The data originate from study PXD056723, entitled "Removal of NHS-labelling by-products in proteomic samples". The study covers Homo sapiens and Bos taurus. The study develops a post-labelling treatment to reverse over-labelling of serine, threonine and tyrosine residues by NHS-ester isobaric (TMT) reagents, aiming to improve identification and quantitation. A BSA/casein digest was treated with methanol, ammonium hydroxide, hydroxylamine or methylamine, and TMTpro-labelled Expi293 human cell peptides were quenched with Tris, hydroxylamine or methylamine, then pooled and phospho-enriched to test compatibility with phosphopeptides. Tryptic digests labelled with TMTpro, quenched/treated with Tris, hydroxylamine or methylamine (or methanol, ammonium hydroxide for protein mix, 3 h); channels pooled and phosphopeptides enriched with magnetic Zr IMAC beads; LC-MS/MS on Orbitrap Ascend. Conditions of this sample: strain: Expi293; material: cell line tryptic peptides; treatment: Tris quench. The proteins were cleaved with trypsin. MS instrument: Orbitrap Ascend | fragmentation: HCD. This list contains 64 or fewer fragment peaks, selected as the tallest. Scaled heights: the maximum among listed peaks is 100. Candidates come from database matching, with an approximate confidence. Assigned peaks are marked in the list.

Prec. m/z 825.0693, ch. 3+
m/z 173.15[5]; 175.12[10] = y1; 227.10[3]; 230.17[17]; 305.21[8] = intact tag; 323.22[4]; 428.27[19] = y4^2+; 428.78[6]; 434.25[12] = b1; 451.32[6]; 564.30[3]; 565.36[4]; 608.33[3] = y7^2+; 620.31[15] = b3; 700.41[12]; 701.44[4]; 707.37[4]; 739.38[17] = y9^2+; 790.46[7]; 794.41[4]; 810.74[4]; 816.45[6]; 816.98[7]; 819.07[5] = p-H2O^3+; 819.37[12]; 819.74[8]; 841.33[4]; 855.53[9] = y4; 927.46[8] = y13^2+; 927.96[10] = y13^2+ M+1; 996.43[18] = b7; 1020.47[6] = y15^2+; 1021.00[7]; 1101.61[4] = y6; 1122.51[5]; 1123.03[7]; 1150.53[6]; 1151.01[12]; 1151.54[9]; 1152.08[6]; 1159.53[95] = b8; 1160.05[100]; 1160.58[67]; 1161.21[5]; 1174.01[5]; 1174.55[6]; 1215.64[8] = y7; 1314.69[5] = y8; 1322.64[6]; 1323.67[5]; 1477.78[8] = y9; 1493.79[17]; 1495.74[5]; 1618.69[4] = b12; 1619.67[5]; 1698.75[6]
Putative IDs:
  [+304.2071]-EADSSSDYVNMDFTK[+304.2071]R | 0.99
Monoisotopic mass: 2472.2088 Da; Mass error: -9.2 ppm; Share of listed intensity explained: 40%; Bond coverage: 8 of 15; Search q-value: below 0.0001; Protein match: Insulin receptor substrate 4 (IRS4, O14654); Protein positions: 914-929; Organism: Homo sapiens; Observed mass: 2472.186 Da; Residues the ladder does not order: A2-D3, S4-D7, M11-D12, F13-K15